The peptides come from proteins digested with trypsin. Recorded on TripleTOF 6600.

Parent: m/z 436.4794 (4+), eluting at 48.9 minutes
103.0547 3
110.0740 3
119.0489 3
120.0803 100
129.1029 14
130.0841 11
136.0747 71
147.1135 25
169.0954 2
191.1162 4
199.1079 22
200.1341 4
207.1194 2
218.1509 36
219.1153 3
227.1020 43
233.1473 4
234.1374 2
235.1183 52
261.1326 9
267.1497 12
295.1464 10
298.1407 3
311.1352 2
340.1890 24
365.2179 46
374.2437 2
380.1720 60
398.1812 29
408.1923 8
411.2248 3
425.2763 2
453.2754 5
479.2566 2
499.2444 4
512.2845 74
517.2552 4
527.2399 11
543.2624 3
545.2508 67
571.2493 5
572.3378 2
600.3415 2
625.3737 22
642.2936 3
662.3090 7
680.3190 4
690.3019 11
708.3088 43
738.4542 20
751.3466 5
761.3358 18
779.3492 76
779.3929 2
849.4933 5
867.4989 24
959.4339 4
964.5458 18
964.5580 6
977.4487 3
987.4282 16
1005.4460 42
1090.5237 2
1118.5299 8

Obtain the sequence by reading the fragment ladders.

Taking the precursor at m/z 436.4794 with its charge of 4+, we get a neutral mass of 1741.888 Da.

The y series goes from the C-terminus, and its starting value is water plus a proton (19.018):
y1 147.1135: +128.0957 = K
y2 218.1509: +71.0374 = A
y3 365.2179: +147.0670 = F
y4 512.2845: +147.0666 = F
y5 625.3737: +113.0892 = L/I
y6 738.4542: +113.0805 = L/I
y7 867.4989: +129.0447 = E
y8 964.5458: +97.0469 = P
Intact peptide (MH+) less the final y ion: 778.35 = a stretch that the mass alone does not identify

Start at 1.007 (a proton) and follow the b series from the N-terminus:
b2 235.1183: +234.1110 = a gap, perhaps A + Y, or F + S, or H + P
b3 398.1812: +163.0629 = Y
b4 545.2508: +147.0696 = F
b5 708.3088: +163.0580 = Y
b6 779.3492: +71.0404 = A
b8 1005.4460: +226.0968 = a gap, perhaps E + P
b9 1118.5299: +113.0839 = L/I

So far the sequence reads <234.1110>YFYAPELLFFAK, with masses in place of the unread parts. L = Leu or Ile.

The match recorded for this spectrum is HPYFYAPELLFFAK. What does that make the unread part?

- HP: calculated 234.112, observed 234.1110
Total: 1741.887 Da calculated, 1741.888 Da from the precursor.

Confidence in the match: secure, 99%
Peak annotations: 120.0803: F immonium; 129.1029: y1-18; 130.0841: y1-17; 136.0747: Y immonium; 147.1135: y1; 169.0954: internal AP; 199.1079: internal PE-28; 218.1509: y2; 227.1020: internal PE; 235.1183: b2; 267.1497: internal FF-28; 295.1464: internal FF; 298.1407: internal APE; 340.1890: internal PEL; 365.2179: y3; 374.2437: internal LLF; 380.1720: b3-18; 398.1812: b3; 408.1923: internal PYF; 411.2248: internal APEL; 512.2845: y4; 517.2552: a4; 527.2399: b4-18; 545.2508: b4; 600.3415: internal PELLF; 625.3737: y5; 642.2936: internal PYFYA; 680.3190: a5; 690.3019: b5-18; 708.3088: b5; 738.4542: y6; 761.3358: b6-18; 779.3492: b6; 849.4933: y7-18; 867.4989: y7; 964.5458: y8; 977.4487: a8; 987.4282: b8-18; 1005.4460: b8; 1118.5299: b9